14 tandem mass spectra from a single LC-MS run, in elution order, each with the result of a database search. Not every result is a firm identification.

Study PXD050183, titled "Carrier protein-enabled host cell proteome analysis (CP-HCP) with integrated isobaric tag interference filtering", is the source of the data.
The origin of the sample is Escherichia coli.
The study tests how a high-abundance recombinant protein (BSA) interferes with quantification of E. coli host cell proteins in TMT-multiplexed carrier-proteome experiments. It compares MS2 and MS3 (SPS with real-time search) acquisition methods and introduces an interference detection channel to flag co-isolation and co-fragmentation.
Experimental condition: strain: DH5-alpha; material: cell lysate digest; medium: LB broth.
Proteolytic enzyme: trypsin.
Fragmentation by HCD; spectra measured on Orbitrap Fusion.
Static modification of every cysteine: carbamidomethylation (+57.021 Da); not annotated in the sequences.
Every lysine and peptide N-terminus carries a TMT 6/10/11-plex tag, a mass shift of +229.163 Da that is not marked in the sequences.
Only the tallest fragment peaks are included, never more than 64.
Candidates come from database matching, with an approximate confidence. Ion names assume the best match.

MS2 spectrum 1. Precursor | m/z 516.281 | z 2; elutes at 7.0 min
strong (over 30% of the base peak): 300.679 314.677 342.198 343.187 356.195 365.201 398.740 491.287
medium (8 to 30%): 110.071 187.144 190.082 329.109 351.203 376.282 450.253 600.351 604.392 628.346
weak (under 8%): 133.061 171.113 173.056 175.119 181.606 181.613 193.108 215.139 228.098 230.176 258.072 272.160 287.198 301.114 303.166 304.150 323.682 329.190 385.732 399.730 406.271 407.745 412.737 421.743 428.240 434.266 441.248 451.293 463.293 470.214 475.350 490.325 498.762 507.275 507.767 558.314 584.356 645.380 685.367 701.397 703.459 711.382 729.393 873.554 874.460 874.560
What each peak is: {"y1": 133.06, "y2": 190.08, "y3": 303.17, "b1": 287.20, "b2": 434.27, "b3": 491.29, "b4": 628.35, "b4^2+": 314.68, "b5": 729.39, "b5^2+": 365.20, "b6^2+": 421.74, "b7^2+": 450.25, "y2-NH3": 173.06, "b5-H2O": 711.38, "b5-H2O^2+": 356.20, "b6-H2O^2+": 412.74, "b7-H2O^2+": 441.25, "a2": 406.27, "a3": 463.29, "a4": 600.35, "a5": 701.40, "p-H2O^2+": 507.28, "p-NH3^2+": 507.77, "internal LG": 171.11, "internal TL-CO": 187.14, "internal TL": 215.14, "internal TLG": 272.16, "immonium H": 110.07}
Possible sequences:
  GFGHTLGN	highly likely, 95%
Chemical formula: C43[13C]4H71N12[15N]O13; Explained intensity: 59%; Backbone bonds with an ion: 7 of 7; Protein match: DNA-directed RNA polymerase subunit alpha (rpoA, P0A7Z6); Location: 34-41

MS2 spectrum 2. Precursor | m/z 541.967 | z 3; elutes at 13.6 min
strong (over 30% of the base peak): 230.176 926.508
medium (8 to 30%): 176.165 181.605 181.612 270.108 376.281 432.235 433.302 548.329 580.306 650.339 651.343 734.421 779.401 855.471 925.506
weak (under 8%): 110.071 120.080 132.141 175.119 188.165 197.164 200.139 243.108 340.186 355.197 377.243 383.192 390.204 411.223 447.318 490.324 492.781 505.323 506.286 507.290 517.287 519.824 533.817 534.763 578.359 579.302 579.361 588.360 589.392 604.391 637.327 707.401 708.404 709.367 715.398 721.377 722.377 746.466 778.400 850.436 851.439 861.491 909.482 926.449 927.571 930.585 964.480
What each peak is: {"y1": 376.28, "y2": 433.30, "y3": 548.33, "b2": 432.24, "b3": 579.30, "b4": 650.34, "b5": 721.38, "b6": 778.40, "immonium F": 120.08}
Possible sequences:
  SDFAAGANIDGK	almost certain, 99%
Chemical formula: C65[13C]8H116N16[15N]2O23; Explained intensity: 19%; Backbone bonds with an ion: 8 of 11; Protein match: Proline--tRNA ligase (proS, P16659); Location: 357-368

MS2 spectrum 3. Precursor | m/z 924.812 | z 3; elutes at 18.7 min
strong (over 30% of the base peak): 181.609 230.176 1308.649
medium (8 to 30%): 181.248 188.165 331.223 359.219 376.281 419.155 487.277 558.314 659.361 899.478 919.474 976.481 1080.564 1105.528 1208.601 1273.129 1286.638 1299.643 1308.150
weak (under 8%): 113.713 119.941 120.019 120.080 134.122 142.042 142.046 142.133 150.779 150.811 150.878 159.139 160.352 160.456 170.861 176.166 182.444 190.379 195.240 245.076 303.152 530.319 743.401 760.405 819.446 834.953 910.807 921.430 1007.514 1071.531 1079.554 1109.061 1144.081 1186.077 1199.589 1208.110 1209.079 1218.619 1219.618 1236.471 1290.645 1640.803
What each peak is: {"y1": 376.28, "y5": 819.45, "y7": 1079.55, "b1": 359.22, "b2": 487.28, "b3": 558.31, "b4": 659.36, "b5": 760.41, "b7": 976.48, "b8": 1105.53, "b9": 1218.62, "a1": 331.22, "a3": 530.32, "immonium F": 120.08}
Possible sequences:
  EQATTTDELAFTRPYGEQEK	almost certain, 99%
Chemical formula: C115[13C]8H192N28[15N]2O42; Explained intensity: 18%; Backbone bonds with an ion: 11 of 19; Protein match: Malate synthase A (aceB, P08997); Location: 3-22

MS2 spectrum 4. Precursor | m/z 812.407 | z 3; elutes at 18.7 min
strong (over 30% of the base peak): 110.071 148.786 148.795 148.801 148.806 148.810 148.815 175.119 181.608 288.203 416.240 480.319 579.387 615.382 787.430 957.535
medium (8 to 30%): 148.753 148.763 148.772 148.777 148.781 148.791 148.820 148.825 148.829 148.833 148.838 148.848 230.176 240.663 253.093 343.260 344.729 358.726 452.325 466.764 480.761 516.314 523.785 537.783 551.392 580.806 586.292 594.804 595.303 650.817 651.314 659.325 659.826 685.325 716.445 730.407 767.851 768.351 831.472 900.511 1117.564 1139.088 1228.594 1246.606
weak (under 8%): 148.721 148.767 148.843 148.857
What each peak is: {"y1": 175.12, "y2": 288.20, "y4": 516.31, "y5": 615.38, "y6": 730.41, "y7": 787.43, "y8": 900.51, "y9": 957.54, "y10": 1117.56, "y11": 1246.61, "b1": 343.26, "b2": 480.32, "b2^2+": 240.66, "b3": 579.39, "b4": 716.45, "b4^2+": 358.73, "b5": 831.47, "b5^2+": 416.24, "b6^2+": 480.76, "b7^2+": 537.78, "b8^2+": 594.80, "b9^2+": 659.33, "b11^2+": 767.85, "y11-H2O": 1228.59, "b8-NH3^2+": 586.29, "b9-NH3^2+": 650.82, "a2": 452.33, "a3": 551.39, "internal HD": 253.09, "immonium H": 110.07, "b8^2+ isotope": 595.30, "b9-NH3^2+ isotope": 651.31, "b9^2+ isotope": 659.83, "b11^2+ isotope": 768.35}
Possible sequences:
  LHVHDENNECGIGDVVEIR at M+1	highly likely, 85%
Chemical formula: C99[13C]4H165N30[15N]O35S; Explained intensity: 55%; Backbone bonds with an ion: 17 of 18; Protein match: Small ribosomal subunit protein uS17 (rpsQ, P0AG65); Location: 44-62

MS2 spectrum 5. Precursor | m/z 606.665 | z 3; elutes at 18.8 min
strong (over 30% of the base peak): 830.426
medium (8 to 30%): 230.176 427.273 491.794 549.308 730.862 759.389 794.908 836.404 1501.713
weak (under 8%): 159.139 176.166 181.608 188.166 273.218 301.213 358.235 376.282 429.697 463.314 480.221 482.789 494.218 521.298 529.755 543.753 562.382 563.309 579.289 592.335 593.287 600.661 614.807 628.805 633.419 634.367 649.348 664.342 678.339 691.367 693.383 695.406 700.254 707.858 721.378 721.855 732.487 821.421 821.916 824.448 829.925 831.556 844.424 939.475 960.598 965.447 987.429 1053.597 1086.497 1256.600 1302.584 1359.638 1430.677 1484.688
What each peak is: {"y1": 376.28, "y2": 463.31, "y3": 562.38, "y4": 633.42, "y5": 732.49, "y6": 831.56, "y7^2+": 491.79, "y8^2+": 549.31, "y10^2+": 649.35, "y12^2+": 759.39, "b1": 301.21, "b2": 358.24, "b3": 521.30, "b4": 592.34, "b5": 721.38, "b6": 836.40, "b7": 987.43, "b8": 1086.50, "b10": 1256.60, "y7-H2O^2+": 482.79, "a1": 273.22, "a5": 693.38, "p-H2O^3+": 600.66}
Possible sequences:
  AGYAEDEVVAVSK with a sodium ion in place of a proton (+21.982 Da); the site is not settled	highly likely, 90%
Protein match: Autonomous glycyl radical cofactor (grcA, P68067); Location: 36-48

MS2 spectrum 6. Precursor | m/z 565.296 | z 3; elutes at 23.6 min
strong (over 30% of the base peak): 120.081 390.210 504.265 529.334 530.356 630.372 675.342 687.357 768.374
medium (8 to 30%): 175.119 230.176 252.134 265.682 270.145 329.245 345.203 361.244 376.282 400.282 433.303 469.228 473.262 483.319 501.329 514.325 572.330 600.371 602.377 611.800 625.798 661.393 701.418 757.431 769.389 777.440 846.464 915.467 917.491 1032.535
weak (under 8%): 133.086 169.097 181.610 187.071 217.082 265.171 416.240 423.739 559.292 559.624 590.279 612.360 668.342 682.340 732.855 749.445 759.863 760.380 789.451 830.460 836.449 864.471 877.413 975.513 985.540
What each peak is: {"y1": 175.12, "y8": 757.43, "y10^2+": 504.27, "y14^2+": 675.34, "b1": 345.20, "b2": 416.24, "b3": 473.26, "b4": 572.33, "b5": 687.36, "y6-NH3": 612.36, "y9-NH3": 877.41, "p-H2O^3+": 559.29, "p-NH3^3+": 559.62}
Possible sequences:
  DAGVDIDAGNALVGR with a sodium ion in place of a proton (+21.982 Da); the site is not settled	highly likely, 90%
Protein match: Phosphoribosylformylglycinamidine cyclo-ligase (purM, Q8XAC5); Location: 11-25

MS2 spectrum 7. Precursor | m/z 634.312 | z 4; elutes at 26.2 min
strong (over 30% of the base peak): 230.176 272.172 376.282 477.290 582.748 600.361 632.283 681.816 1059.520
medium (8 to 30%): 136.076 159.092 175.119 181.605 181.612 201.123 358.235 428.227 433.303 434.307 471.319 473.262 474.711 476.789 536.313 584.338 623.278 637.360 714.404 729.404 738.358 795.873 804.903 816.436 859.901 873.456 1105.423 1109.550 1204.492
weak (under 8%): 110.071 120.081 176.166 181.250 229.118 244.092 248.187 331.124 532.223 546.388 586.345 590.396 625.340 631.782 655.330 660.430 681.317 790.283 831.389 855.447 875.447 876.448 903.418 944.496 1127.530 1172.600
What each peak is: {"y1": 376.28, "y2": 536.31, "y3": 637.36, "y6^2+": 532.22, "y7^2+": 582.75, "y8^2+": 632.28, "y9^2+": 681.82, "y10^2+": 738.36, "y11^2+": 795.87, "y12^2+": 831.39, "y13^2+": 859.90, "y14^2+": 903.42, "b1": 358.24, "b2": 471.32, "b3": 600.36, "b4": 729.40, "b5": 816.44, "b6": 873.46, "b7": 944.50, "b8": 1059.52, "b9": 1172.60, "y8-H2O^2+": 623.28, "b6-H2O": 855.45, "internal VT": 201.12, "internal DL": 229.12, "internal GAD": 244.09, "internal SGAD": 331.12}
Possible sequences:
  QIEESGADLVVTDCETCK, carrying a sodium ion in place of a proton (+21.982 Da) at an undetermined site	highly likely, 90%
Protein match: Anaerobic glycerol-3-phosphate dehydrogenase subunit C (glpC, P0A997); Location: 356-373

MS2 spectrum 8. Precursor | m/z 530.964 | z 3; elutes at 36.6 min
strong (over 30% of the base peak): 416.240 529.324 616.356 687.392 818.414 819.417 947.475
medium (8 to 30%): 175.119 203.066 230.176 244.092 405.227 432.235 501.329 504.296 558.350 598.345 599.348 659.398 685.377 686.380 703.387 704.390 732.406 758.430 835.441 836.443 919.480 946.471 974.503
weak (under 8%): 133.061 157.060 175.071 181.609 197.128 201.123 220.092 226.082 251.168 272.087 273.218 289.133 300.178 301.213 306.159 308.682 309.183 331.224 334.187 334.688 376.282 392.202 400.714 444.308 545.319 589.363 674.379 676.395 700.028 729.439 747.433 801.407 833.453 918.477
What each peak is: {"y1": 175.12, "y2": 306.16, "y3": 405.23, "y4": 504.30, "y6": 732.41, "y7": 833.45, "b1": 331.22, "b2": 444.31, "b3": 501.33, "b4": 558.35, "b5": 687.39, "b6": 758.43, "b8": 974.50, "y2-NH3": 289.13, "a5": 659.40}
Possible sequences:
  TLGGEATDIVVMR	almost certain, 99%
Chemical formula: C65[13C]4H120N17[15N]O22S; Explained intensity: 20%; Backbone bonds with an ion: 12 of 12

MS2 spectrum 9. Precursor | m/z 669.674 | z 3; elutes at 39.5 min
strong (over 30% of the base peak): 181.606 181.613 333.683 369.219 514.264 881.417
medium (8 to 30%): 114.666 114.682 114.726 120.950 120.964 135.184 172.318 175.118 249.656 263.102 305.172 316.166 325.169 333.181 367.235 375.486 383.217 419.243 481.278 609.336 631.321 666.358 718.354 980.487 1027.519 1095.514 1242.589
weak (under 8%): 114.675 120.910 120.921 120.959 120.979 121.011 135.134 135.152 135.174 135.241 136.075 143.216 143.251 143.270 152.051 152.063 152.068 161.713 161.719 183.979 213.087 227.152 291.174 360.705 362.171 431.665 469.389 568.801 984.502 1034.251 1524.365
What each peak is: {"y1": 175.12, "y3": 419.24, "y5": 631.32, "y5^2+": 316.17, "y6": 718.35, "y7": 881.42, "y8": 980.49, "y9": 1095.51, "y10": 1242.59, "b1": 367.24, "b2": 481.28, "b3": 609.34, "b3^2+": 305.17, "b4": 666.36, "b4^2+": 333.68, "b5^2+": 383.22, "b7": 1027.52, "b7^2+": 514.26, "b4-NH3^2+": 325.17, "internal PD": 213.09, "internal FD": 263.10, "internal VFD": 362.17, "immonium Y": 136.08}
Possible sequences:
  HNQGVFDVYSPDMLR	almost certain, 99%
Chemical formula: C86[13C]4H136N23[15N]O26S; Explained intensity: 50%; Backbone bonds with an ion: 12 of 14; Protein match: PFL-like enzyme TdcE (tdcE, P42632); Location: 149-163

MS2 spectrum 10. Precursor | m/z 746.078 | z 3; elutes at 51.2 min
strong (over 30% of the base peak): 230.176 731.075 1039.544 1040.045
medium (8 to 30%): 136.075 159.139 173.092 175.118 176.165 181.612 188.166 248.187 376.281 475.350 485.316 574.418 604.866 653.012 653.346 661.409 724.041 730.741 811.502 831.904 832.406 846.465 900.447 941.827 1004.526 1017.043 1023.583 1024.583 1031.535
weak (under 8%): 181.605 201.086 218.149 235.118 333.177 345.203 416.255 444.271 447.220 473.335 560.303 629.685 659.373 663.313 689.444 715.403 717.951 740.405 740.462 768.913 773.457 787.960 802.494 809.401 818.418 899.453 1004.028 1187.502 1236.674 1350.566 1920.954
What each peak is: {"y1": 376.28, "y2": 475.35, "y3": 574.42, "y4": 689.44, "y9": 1236.67, "y13^2+": 846.47, "b1": 416.26, "b4": 715.40, "b12^2+": 831.90, "p-NH3^3+": 740.41, "immonium Y": 136.08, "b12^2+ isotope": 832.41}
Possible sequences:
  WEGIT(fo)RPYSAEDVVK	more likely than not, 70%
  WEGITRPYS(fo)AEDVVK	less likely, 15%
The peaks do not settle the modification site.
Protein match: Isocitrate lyase (aceA, P0A9G6); Location: 20-34

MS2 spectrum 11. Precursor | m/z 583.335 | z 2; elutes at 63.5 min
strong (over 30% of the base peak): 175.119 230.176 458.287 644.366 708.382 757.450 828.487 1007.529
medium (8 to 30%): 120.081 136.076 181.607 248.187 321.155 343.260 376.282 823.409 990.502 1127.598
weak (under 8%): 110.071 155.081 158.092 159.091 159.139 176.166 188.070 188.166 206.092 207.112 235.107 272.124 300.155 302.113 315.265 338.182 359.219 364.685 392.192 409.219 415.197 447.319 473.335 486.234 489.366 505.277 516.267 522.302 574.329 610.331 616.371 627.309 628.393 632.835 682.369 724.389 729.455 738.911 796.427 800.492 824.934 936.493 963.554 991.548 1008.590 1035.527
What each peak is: {"y1": 175.12, "y2": 338.18, "y3": 409.22, "y4": 522.30, "y5": 708.38, "y6": 823.41, "b1": 343.26, "b2": 458.29, "b3": 644.37, "b4": 757.45, "b5": 828.49, "b6": 991.55, "y1-NH3": 158.09, "y2-NH3": 321.16, "y3-NH3": 392.19, "y4-NH3": 505.28, "a1": 315.27, "a3": 616.37, "a4": 729.46, "a5": 800.49, "a6": 963.55, "p-H2O^2+": 574.33, "internal AY-CO": 207.11, "internal AY": 235.11, "internal DW": 302.11, "internal DWL": 415.20, "internal DWLA": 486.23, "immonium Y": 136.08, "immonium W": 159.09}
Possible sequences:
  LDWLAYR	almost certain, 99%
Chemical formula: C53[13C]4H85N12[15N]O13; Explained intensity: 56%; Backbone bonds with an ion: 6 of 6; Protein match: Tryptophanase (tnaA, Q8XB34); Location: 328-334

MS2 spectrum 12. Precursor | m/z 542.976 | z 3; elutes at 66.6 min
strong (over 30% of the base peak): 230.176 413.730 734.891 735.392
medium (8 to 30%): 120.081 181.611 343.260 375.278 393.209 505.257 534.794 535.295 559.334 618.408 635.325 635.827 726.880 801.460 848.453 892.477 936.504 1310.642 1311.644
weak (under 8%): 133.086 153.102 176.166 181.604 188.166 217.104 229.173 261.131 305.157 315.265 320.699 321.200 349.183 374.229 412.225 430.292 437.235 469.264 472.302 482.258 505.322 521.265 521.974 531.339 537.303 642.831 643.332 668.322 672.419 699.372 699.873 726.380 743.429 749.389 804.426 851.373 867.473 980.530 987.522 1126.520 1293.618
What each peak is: {"y2": 505.32, "y3": 618.41, "y5^2+": 413.73, "y7^2+": 534.79, "y9^2+": 642.83, "b1": 343.26, "b2": 430.29, "b3": 559.33, "b4": 672.42, "b5": 801.46, "a1": 315.27, "a3": 531.34, "p-NH3^3+": 537.30, "y7^2+ isotope": 535.30, "y9^2+ isotope": 643.33}
Possible sequences:
  ISEIEADLEK with a sodium ion in place of a proton (+21.982 Da) (unlocalised)	highly likely, 90%
Protein match: UPF0325 protein YaeH (yaeH, P62769); Location: 115-124

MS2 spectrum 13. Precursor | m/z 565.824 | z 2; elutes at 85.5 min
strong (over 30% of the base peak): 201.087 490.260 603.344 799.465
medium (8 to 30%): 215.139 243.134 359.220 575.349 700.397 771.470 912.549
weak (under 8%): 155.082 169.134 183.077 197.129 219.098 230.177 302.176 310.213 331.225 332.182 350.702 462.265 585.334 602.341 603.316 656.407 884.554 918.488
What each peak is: {"y2": 219.10, "y3": 332.18, "b1": 359.22, "b2": 490.26, "b3": 603.34, "b4": 700.40, "b5": 799.47, "b6": 912.55, "y2-H2O": 201.09, "b3-H2O": 585.33, "a1": 331.23, "a2": 462.27, "a3": 575.35, "a5": 771.47, "a6": 884.55, "internal PV-CO": 169.13, "internal PV": 197.13, "internal LE-CO": 215.14, "internal LE": 243.13, "internal LPV": 310.21}
Possible sequences:
  EMLPVLEA	almost certain, 99%
Chemical formula: C48[13C]4H88N9[15N]O15S; Explained intensity: 93%; Backbone bonds with an ion: 6 of 7; Protein match: Chaperonin GroEL (groEL, P0A6F7); Location: 232-239

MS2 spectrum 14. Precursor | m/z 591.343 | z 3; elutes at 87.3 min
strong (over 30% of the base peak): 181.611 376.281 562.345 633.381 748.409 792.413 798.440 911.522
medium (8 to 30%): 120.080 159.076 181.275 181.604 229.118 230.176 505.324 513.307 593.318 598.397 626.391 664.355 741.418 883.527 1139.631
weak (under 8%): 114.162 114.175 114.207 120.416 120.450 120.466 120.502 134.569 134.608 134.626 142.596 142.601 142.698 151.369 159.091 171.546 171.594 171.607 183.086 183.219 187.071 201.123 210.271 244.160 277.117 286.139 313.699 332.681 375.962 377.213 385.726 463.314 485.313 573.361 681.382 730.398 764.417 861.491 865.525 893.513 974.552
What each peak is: {"y1": 376.28, "y2": 505.32, "y3": 562.35, "y4": 633.38, "y5": 748.41, "y6": 861.49, "b2": 513.31, "b3": 626.39, "b4": 741.42, "b5": 798.44, "b6": 911.52, "b8": 1139.63, "y2-H2O^2+": 244.16, "y5-H2O": 730.40, "b6-H2O": 893.51, "a2": 485.31, "a3": 598.40, "a6": 883.53, "internal DA-CO": 159.08, "internal DA": 187.07, "internal ID-CO": 201.12, "internal ID": 229.12, "internal IDG": 286.14, "immonium W": 159.09}
Possible sequences:
  PWIDGLLDAGEK	almost certain, 99%
Chemical formula: C76[13C]8H132N16[15N]2O23; Explained intensity: 62%; Backbone bonds with an ion: 10 of 11; Protein match: Fructose-bisphosphate aldolase class 2 (fbaA, P0AB72); Location: 118-129